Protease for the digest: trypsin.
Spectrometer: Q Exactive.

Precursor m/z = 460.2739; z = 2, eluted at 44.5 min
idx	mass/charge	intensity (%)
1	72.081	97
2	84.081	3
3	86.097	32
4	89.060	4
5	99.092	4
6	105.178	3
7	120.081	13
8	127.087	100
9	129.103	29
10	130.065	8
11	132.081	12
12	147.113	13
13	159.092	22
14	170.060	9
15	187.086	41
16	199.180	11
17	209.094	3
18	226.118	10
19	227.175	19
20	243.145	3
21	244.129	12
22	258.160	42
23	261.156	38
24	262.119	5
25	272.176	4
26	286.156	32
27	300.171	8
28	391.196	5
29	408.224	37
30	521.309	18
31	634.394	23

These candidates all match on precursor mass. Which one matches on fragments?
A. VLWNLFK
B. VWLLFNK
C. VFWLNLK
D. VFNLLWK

Answer: B
b and y ions that find a matching peak: 3 for A, 6 for B, 1 for C and 1 for D.

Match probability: 0.99
Peak identities: 72.081 -> immonium V; 84.081 -> immonium K-NH3; 86.097 -> immonium L/I; 120.081 -> immonium F; 129.103 -> y1-H2O+; 147.113 -> y1+; 159.092 -> immonium W; 199.180 -> int(LL-CO); 227.175 -> int(LL); 243.145 -> y2-H2O+; 244.129 -> y2-NH3+; 258.160 -> a2+; 261.156 -> y2+; 262.119 -> int(FN); 272.176 -> int(WL-CO); 286.156 -> b2+; 300.171 -> int(WL); 391.196 -> y3-NH3+; 408.224 -> y3+; 521.309 -> y4+; 634.394 -> y5+